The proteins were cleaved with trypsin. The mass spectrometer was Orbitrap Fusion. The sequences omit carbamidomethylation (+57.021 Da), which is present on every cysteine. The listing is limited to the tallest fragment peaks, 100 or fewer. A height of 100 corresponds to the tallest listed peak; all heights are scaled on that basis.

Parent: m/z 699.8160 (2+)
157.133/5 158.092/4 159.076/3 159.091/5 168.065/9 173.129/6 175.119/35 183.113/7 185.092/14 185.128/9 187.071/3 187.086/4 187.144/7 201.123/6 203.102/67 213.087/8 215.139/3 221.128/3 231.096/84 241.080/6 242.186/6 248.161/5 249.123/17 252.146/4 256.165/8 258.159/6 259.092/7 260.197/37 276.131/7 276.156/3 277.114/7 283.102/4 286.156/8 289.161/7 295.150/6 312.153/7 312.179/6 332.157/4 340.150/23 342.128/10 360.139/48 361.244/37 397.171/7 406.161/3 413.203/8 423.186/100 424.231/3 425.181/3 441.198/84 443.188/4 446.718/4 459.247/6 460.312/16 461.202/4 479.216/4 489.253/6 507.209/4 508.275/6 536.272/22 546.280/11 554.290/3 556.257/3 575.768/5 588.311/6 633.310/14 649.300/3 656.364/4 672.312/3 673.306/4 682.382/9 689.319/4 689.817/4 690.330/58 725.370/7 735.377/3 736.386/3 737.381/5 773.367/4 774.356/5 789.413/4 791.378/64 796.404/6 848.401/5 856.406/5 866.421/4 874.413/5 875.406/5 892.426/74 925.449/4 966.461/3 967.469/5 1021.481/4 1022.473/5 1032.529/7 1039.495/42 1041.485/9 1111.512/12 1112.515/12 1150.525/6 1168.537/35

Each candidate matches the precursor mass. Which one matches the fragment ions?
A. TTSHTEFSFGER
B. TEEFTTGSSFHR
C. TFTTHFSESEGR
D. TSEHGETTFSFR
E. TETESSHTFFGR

The answer is B. Per candidate, the matched b and y ions number 3 for A, 15 for B, 5 for C, 2 for D and 4 for E.

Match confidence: 0.99
Peak identities: b(2)+ (231.096), y(8)+ (892.426), a(2)+ (203.102), y(7)+ (791.378), y(6)+ (690.330), b(3)+ (360.139), y(9)+ (1039.495), y(10)+ (1168.537), y(1)+ (175.119), int(FT) (249.123), y(5)+ (633.310), y(4)+ (546.280), b(3)-H2O+ (342.128), b(2)-H2O+ (213.087), int(EE) (259.092), y(10)-H2O+ (1150.525), y(3)+ (459.247), y(2)-NH3+ (295.150), int(EE-H2O) (241.080), y(2)+ (312.179), y(8)-H2O+ (874.413), y(8)-NH3+ (875.406), y(9)-NH3+ (1022.473), y(10)-H2O++ (575.768), y(7)-NH3+ (774.356), y(6)-NH3+ (673.306), y(7)-H2O+ (773.367), b(4)+ (507.209), y(9)-H2O+ (1021.481), a(4)+ (479.216), y(8)++ (446.718), y(1)-NH3+ (158.092), int(TG) (159.076), int(FT-CO) (221.128), y(11)++ (649.300), int(EEF) (406.161)